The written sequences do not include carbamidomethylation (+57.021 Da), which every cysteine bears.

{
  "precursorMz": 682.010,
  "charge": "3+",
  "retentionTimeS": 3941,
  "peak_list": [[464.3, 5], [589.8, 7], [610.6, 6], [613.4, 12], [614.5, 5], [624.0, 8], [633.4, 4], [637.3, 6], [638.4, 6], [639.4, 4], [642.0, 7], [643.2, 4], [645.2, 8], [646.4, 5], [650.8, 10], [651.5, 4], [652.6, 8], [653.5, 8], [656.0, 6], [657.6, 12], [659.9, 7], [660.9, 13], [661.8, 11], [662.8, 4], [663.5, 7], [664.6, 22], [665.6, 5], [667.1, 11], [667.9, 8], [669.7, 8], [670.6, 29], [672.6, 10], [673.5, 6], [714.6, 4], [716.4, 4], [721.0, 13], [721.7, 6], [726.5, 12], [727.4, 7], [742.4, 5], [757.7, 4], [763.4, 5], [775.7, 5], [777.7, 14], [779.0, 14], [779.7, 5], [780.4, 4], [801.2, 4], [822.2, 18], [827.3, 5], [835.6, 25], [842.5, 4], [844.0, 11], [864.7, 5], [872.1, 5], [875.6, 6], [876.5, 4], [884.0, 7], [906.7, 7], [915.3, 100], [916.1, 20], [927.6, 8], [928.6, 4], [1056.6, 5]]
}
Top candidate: SKCDITGLIEGQEYKFR
P(correct): 99%
Mods: only the fixed ones; Molecular formula: C89H142N24O29S; Calculated mass: 2043.0095 Da; Intensity explained: 33%; Source protein: Titin (Ttn, A2ASS6); Location: 17041-17057; Measured neutral mass: 2043.008 Da
Assigned peaks:
- y4, 613.4
- y5, 742.4
- y7, 927.6
- y8, 1056.6
- y11(2+), 670.6
- y12(2+), 721.0
- y13(2+), 777.7
- y15(2+), 915.3
- b8, 875.6
- y4 iso1, 614.5
- b8 iso1, 876.5
- y7 iso1, 928.6

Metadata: The origin of the sample is Mus musculus. Soleus muscle proteins, apparently split into soluble and insoluble fractions, tryptic digestion, LC-MS/MS data-dependent acquisition on LTQ Orbitrap Elite; Mascot search against UniProt, 1% FDR; label-free quantification in Progenesis. The proteins underwent trypsin digestion. The spectra come from LTQ Orbitrap Elite, and fragmentation was by CID. The fragment scans are low resolution (about ±0.5 m/z).